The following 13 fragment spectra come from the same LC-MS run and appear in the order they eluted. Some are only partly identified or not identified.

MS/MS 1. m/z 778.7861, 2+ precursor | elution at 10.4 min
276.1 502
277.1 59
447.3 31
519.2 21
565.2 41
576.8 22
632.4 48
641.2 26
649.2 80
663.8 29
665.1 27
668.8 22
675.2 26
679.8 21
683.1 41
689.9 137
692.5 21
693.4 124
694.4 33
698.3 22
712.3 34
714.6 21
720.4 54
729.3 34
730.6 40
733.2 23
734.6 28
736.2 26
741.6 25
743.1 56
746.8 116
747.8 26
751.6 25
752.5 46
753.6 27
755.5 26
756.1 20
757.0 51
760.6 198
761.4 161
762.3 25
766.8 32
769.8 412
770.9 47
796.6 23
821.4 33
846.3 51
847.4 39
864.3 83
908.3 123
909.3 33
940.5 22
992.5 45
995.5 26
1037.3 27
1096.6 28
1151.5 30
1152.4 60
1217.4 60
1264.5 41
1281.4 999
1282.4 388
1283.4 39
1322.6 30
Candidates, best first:
  M(ox)EENESQKC(cam)EPC(cam) (99%)
Mods: oxidation on M1, carbamidomethylation on C9 and carbamidomethylation on C12
Theoretical neutral mass: 1555.5589 Da
Precursor mass error: -0.8 ppm
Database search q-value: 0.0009
Termini: one end was not made by the enzyme
Stretches of unproven order: M1-E2
Labelled peaks: 276.1 y2; 277.1 b2; 519.2 y8 2+; 565.2 y4; 649.2 b5; 675.2 y5-H2O; 689.9 b11 2+; 693.4 y5; 694.4 y5 13C; 736.2 b6; 769.8 prec-H2O 2+; 821.4 y6; 846.3 b7-H2O; 864.3 b7; 908.3 y7; 909.3 y7 13C; 992.5 b8; 1037.3 y8; 1151.5 y9; 1152.4 b9; 1264.5 b10-NH3; 1281.4 b10; 1282.4 b10 13C

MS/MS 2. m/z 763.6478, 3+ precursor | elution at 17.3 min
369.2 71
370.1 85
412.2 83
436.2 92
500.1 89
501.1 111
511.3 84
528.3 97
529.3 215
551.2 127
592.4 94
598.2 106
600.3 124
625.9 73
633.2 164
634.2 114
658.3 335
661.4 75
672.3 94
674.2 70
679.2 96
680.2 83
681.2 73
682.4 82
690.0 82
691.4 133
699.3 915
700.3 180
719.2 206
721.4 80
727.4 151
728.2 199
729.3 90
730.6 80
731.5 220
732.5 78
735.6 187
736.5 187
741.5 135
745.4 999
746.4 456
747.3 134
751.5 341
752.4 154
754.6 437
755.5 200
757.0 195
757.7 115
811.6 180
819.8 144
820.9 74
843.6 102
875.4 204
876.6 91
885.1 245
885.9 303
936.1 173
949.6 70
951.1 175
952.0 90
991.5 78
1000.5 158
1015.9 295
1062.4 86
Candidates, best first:
  EEC(cam)GKC(cam)FSQSSNFQC(cam)HQR (90%)
Mods: carbamidomethylation on C3, carbamidomethylation on C6 and carbamidomethylation on C15
Theoretical neutral mass: 2287.9157 Da
Precursor mass error: +2.6 ppm
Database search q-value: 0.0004
Termini: one end was not made by the enzyme
Stretches of unproven order: G4-K5, C6-F7, S8-N12, C15-R18
Labelled peaks: 600.3 y4; 690.0 y11 2+; 728.2 y5; 729.3 y5 13C; 757.7 prec-H2O 3+; 843.6 y13 2+; 875.4 y6; 936.1 y15 2+; 1015.9 y16 2+

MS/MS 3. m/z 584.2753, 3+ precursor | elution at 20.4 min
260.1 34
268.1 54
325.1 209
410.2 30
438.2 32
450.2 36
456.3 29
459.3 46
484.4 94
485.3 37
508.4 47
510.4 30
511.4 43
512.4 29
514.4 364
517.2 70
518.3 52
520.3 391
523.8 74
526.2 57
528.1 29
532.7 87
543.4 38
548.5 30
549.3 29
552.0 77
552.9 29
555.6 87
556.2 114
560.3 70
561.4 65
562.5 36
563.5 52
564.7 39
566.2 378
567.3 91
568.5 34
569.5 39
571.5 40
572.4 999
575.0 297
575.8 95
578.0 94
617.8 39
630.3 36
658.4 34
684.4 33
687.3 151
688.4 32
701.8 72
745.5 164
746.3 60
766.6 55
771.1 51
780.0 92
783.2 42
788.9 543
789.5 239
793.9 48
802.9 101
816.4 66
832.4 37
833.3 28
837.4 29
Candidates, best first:
  SSSSSSHSSTEGLQELK (99%)
Mods: none
Theoretical neutral mass: 1749.8017 Da
Precursor mass error: +1.4 ppm
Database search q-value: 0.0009
Termini: one end was not made by the enzyme
Stretches of unproven order: S4-T10, Q14-E15
Labelled peaks: 260.1 y2; 517.2 y4; 532.7 b11 2+; 555.6 y16 3+; 630.3 y5; 687.3 y6; 688.4 y6 13C; 745.5 y14 2+; 780.0 y15-H2O 2+; 788.9 y15 2+; 802.9 b16 2+; 816.4 y7

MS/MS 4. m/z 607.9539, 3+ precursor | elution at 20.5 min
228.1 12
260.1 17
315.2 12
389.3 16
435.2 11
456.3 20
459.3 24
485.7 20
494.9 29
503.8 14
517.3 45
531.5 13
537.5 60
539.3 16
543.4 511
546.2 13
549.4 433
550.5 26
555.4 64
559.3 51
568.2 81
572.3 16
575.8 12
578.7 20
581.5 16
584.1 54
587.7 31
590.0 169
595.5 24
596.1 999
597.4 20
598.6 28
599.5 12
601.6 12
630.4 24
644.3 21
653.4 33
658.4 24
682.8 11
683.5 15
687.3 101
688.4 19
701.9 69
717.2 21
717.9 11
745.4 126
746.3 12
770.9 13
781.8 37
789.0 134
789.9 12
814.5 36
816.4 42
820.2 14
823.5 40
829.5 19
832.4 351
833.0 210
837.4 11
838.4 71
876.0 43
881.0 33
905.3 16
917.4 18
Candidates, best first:
  ASSSSSSHSSTEGLQELK (99%)
Mods: none
Theoretical neutral mass: 1820.8388 Da
Precursor mass error: +0.6 ppm
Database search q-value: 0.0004
Termini: one end was not made by the enzyme
Stretches of unproven order: S7-S10
Labelled peaks: 459.3 y8 2+; 517.3 y4; 549.4 y16-H2O 3+; 568.2 b12 2+; 630.4 y5; 653.4 b14 2+; 658.4 y12 2+; 687.3 y6; 688.4 y6 13C; 701.9 y13 2+; 717.2 b15 2+; 745.4 y14 2+; 781.8 b16 2+; 789.0 y15 2+; 816.4 y7; 832.4 y16 2+; 838.4 b17 2+; 876.0 y17 2+

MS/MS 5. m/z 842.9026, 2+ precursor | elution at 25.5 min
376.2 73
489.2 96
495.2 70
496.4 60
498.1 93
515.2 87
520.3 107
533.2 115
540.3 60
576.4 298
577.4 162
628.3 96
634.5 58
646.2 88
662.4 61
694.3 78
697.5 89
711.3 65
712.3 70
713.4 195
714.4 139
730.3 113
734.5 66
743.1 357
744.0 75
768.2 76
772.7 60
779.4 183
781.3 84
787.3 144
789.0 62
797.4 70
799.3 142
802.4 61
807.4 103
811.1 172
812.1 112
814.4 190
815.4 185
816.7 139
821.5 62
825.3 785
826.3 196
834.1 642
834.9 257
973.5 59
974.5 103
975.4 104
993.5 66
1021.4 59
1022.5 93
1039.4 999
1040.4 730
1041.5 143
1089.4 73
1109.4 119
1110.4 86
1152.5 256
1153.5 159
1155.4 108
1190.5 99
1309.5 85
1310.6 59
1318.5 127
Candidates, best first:
  SLGC(cam)DLPQTHSLSNR (90%)
Mods: carbamidomethylation on C4
Theoretical neutral mass: 1683.7999 Da
Precursor mass error: -5.5 ppm
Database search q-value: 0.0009
Termini: one end was not made by the enzyme
Stretches of unproven order: G3-C4, P7-Q8, S13-R15
Labelled peaks: 376.2 y3; 489.2 y4; 515.2 b5-H2O; 520.3 y9 2+; 533.2 b5; 628.3 b6-H2O; 634.5 y11 2+; 646.2 b6; 713.4 y6; 743.1 y13 2+; 797.4 y7-NH3; 799.3 y14 2+; 814.4 y7; 834.1 prec-H2O 2+; 1021.4 y9-H2O; 1022.5 y9-NH3; 1039.4 y9; 1040.4 y9 13C; 1109.4 b10; 1110.4 b10 13C; 1152.5 y10; 1153.5 y10 13C; 1309.5 b12; 1310.6 b12 13C

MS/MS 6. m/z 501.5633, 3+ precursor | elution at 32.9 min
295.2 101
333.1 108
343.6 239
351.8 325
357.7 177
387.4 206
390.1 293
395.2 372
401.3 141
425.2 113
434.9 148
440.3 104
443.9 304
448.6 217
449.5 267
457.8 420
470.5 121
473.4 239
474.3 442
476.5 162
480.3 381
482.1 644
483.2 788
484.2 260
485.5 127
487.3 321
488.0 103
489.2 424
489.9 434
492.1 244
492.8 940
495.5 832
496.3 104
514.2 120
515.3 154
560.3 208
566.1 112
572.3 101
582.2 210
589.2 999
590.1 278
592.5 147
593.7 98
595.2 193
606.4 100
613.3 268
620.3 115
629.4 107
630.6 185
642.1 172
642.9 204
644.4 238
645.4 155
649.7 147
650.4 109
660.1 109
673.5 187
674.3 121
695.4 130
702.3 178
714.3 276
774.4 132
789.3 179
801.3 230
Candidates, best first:
  GFKYFASLDNHM(ox)G (99%)
Mods: oxidation on M12
Theoretical neutral mass: 1501.6660 Da
Precursor mass error: +1.4 ppm
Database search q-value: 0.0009
Termini: one end was not made by the enzyme
Stretches of unproven order: G1-F2, Y4-A6, N10-G13
Labelled peaks: 333.1 b3; 351.8 y6 2+; 357.7 b6 2+; 395.2 y7 2+; 401.3 b7 2+; 457.8 b8 2+; 474.3 y4; 515.3 b9 2+; 589.2 y5; 590.1 y5 13C; 649.7 y11 2+; 702.3 y6; 714.3 b6 or b12 2+; 789.3 y7; 801.3 b7

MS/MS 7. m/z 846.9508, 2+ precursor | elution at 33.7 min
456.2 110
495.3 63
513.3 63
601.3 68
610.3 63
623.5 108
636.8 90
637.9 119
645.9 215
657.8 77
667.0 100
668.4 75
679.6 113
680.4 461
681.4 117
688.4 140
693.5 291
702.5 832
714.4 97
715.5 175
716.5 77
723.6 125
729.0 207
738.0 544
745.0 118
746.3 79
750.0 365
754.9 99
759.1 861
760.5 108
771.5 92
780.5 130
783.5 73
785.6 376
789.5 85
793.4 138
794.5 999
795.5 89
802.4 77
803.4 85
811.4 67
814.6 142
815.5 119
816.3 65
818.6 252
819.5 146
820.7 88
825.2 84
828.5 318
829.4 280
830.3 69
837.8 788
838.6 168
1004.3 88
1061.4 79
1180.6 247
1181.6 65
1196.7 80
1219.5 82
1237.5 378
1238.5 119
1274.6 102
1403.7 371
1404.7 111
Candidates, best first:
  LASALGPSQEQHAILAS (99%)
Mods: none
Theoretical neutral mass: 1691.8842 Da
Precursor mass error: +1.7 ppm
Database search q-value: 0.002
Termini: one end was not made by the enzyme
Stretches of unproven order: L1-A2, S3-L5, S8-H12
Labelled peaks: 456.2 b5; 495.3 b6-H2O; 513.3 b6; 610.3 b7; 645.9 b13 2+; 702.5 b14 2+ or y14-H2O 2+; 754.9 y15 2+; 759.1 b15 2+; 794.5 b16 2+; 837.8 prec-H2O 2+; 1180.6 y11; 1181.6 y11 13C; 1219.5 b12; 1237.5 y12; 1238.5 y12 13C; 1403.7 b14; 1404.7 b14 13C

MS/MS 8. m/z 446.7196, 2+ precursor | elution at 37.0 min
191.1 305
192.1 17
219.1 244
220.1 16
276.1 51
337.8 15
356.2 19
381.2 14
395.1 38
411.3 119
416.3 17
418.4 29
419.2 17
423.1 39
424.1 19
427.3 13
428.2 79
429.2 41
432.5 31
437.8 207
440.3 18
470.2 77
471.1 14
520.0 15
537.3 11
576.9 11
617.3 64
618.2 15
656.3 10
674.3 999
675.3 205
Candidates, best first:
  AFGFNSHL (99%)
Mods: none
Theoretical neutral mass: 891.4239 Da
Precursor mass error: +0.8 ppm
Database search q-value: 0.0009
Termini: one end was not made by the enzyme
Stretches of unproven order: N5-L8
Labelled peaks: 191.1 a2; 219.1 b2; 276.1 b3; 395.1 a4; 411.3 y7 2+; 423.1 b4; 437.8 prec-H2O 2+; 470.2 y4; 471.1 y4 13C; 617.3 y5; 618.2 y5 13C; 674.3 y6; 675.3 y6 13C

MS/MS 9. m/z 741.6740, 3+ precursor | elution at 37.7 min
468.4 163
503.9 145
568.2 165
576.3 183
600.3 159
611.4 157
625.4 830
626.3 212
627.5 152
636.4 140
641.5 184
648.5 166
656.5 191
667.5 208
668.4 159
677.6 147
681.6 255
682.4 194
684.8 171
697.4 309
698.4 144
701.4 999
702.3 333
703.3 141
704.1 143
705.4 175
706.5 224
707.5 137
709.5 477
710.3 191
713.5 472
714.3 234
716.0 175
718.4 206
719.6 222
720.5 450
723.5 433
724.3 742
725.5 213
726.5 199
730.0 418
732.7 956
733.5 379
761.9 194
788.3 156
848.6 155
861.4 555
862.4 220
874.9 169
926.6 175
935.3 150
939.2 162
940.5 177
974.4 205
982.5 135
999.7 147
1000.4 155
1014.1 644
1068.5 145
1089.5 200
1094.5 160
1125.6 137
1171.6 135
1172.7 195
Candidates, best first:
  PVM(ox)C(cam)FHFAQDLC(cam)PEQSLK (99%)
Mods: oxidation on M3, carbamidomethylation on C4 and carbamidomethylation on C12
Theoretical neutral mass: 2221.9959 Da
Precursor mass error: +1.9 ppm
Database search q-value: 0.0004
Termini: one end was not made by the enzyme
Stretches of unproven order: P1-V2, C4-H6, A8-Q9, P13-E14, Q15-S16, L17-K18
Labelled peaks: 468.4 b7 2+; 503.9 b8 2+ or b4; 625.4 b10 2+; 701.4 y6; 702.3 y6 13C; 709.5 y17 3+ or y12-H2O 2+; 718.4 y12 2+; 761.9 b12 2+; 788.3 b6; 861.4 y7; 862.4 y7 13C; 874.9 b14 2+; 935.3 b7; 940.5 y15 2+; 974.4 y8; 982.5 b16 2+; 1014.1 y16 2+; 1089.5 y9

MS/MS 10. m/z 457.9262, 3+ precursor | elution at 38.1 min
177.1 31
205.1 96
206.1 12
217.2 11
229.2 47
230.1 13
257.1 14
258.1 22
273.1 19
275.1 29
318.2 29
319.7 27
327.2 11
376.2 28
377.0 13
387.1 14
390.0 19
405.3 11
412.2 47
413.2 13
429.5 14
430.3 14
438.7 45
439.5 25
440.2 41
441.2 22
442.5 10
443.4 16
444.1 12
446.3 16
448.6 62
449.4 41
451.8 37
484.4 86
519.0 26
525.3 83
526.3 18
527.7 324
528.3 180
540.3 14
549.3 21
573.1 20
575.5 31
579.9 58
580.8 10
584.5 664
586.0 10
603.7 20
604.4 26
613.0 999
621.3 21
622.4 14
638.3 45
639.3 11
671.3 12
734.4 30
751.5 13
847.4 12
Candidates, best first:
  FGLSSELLLHQK (99%)
Mods: none
Theoretical neutral mass: 1370.7558 Da
Precursor mass error: +0.7 ppm
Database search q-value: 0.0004
Termini: one end was not made by the enzyme
Stretches of unproven order: S5-E6, Q11-K12
Labelled peaks: 177.1 a2; 205.1 b2; 258.1 y2-NH3; 275.1 y2; 318.2 b3; 319.7 y5 2+; 376.2 y6 2+; 412.2 y3; 413.2 y3 13C; 484.4 y8 2+; 525.3 y4; 526.3 y4 13C; 527.7 y9 2+; 549.3 b10 2+; 584.5 y10 2+; 613.0 y11 2+; 621.3 b6; 638.3 y5; 639.3 y5 13C; 734.4 b7

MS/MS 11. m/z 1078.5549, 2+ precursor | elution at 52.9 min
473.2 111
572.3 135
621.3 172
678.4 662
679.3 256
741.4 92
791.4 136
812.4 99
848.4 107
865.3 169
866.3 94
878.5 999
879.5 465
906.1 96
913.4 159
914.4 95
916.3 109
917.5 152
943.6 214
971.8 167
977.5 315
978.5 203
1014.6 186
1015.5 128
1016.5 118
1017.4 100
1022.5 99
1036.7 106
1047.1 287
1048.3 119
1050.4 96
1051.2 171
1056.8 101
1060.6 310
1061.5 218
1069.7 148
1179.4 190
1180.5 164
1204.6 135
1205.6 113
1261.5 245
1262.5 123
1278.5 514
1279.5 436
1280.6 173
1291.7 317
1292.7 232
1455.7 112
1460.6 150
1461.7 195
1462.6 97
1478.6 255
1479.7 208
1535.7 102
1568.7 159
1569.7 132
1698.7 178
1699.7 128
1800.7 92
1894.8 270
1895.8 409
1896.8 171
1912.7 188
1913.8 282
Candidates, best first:
  DVMLENYSNLVSLGYTIPK (99%)
Mods: none
Theoretical neutral mass: 2155.0871 Da
Precursor mass error: +3.8 ppm
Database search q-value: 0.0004
Stretches of unproven order: D1-M3, L4-E5, N6-Y7, N9-L10, T16-I17, P18-K19
Labelled peaks: 621.3 y5; 678.4 y6; 679.3 y6 13C; 791.4 y7; 848.4 b7-NH3; 865.3 b7; 866.3 b7 13C; 878.5 y8; 879.5 y8 13C; 906.1 y16 2+; 977.5 y9; 978.5 y9 13C; 1069.7 prec-H2O 2+; 1179.4 b10; 1180.5 b10 13C; 1204.6 y11; 1205.6 y11 13C; 1261.5 b11-NH3; 1262.5 b11-NH3 13C; 1278.5 b11; 1279.5 b11 13C; 1291.7 y12; 1292.7 y12 13C; 1460.6 b13-H2O; 1461.7 b13-NH3; 1462.6 b13-NH3 13C; 1478.6 b13; 1479.7 b13 13C; 1535.7 b14; 1568.7 y14; 1569.7 y14 13C; 1698.7 b15; 1699.7 b15 13C; 1894.8 b17-H2O; 1895.8 b17-NH3; 1896.8 b17-NH3 13C; 1912.7 b17

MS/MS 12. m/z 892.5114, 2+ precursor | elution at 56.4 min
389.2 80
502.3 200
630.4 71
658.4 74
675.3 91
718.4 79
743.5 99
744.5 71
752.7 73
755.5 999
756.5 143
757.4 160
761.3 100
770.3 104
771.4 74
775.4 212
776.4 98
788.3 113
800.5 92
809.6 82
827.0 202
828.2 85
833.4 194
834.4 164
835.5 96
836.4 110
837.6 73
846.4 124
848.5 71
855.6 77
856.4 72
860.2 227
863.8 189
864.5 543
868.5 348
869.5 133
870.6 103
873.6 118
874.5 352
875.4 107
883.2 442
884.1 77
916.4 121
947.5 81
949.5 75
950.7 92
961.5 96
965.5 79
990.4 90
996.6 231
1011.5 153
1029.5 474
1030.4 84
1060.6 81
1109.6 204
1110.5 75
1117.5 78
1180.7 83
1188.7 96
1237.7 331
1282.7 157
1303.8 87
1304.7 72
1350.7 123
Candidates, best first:
  M(ox)SAGALGALQLPGVLTRL (99%)
Mods: oxidation on M1
Theoretical neutral mass: 1783.0026 Da
Precursor mass error: +3.2 ppm
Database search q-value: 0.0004
Termini: one end was not made by the enzyme
Stretches of unproven order: M1-S2, A3-A5, G13-V14, T16-R17
Labelled peaks: 389.2 y3; 502.3 y4; 658.4 y6; 675.3 b8; 755.5 y7; 756.5 y7 13C; 770.3 b9-H2O; 775.4 y16 2+; 788.3 b9; 827.0 b17 2+; 868.5 y8; 869.5 y8 13C; 883.2 prec-H2O 2+; 916.4 b10; 996.6 y9; 1011.5 b11-H2O; 1029.5 b11; 1030.4 b11 13C; 1109.6 y10; 1110.5 y10 13C; 1180.7 y11; 1237.7 y12; 1282.7 b14; 1350.7 y13

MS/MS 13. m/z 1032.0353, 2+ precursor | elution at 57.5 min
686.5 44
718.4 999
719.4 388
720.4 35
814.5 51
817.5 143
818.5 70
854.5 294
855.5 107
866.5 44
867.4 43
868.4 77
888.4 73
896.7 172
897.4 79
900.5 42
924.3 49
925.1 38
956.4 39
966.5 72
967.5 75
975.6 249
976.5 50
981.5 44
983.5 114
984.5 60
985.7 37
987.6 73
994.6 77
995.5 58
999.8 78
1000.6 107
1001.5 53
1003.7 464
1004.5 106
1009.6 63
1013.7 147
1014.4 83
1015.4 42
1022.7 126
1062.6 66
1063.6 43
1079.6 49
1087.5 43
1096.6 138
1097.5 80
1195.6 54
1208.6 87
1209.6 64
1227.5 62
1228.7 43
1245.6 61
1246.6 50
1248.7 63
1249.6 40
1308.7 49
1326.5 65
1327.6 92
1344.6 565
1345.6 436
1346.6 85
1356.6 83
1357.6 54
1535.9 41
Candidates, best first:
  AVEMALQAWSSAVPLSFVR picked at isotope +1 (70%)
  AVEMALQ(deam)AWSSAVPLSFVR (15%)
The 1 Da shift has two readings: isotope or deamidation.
Labelled peaks, assuming the first: 718.4 y6; 719.4 y6 13C; 814.5 b8; 817.5 y7; 818.5 y7 13C; 888.4 y8; 975.6 y9; 976.5 y9 13C; 983.5 b9-NH3; 984.5 b9-NH3 13C; 1000.6 b9; 1001.5 b9 13C; 1022.7 prec-H2O 2+; 1062.6 y10; 1063.6 y10 13C; 1087.5 b10; 1227.5 b12-H2O; 1245.6 b12; 1246.6 b12 13C; 1248.7 y11; 1249.6 y11 13C; 1326.5 b13-H2O; 1327.6 b13-NH3; 1344.6 b13; 1345.6 b13 13C

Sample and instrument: The spectra come from Orbitrap Fusion ETD, and fragmentation was by CID. MS2 resolution: low (0.5 m/z tolerance). The sample consists of synthetic peptides.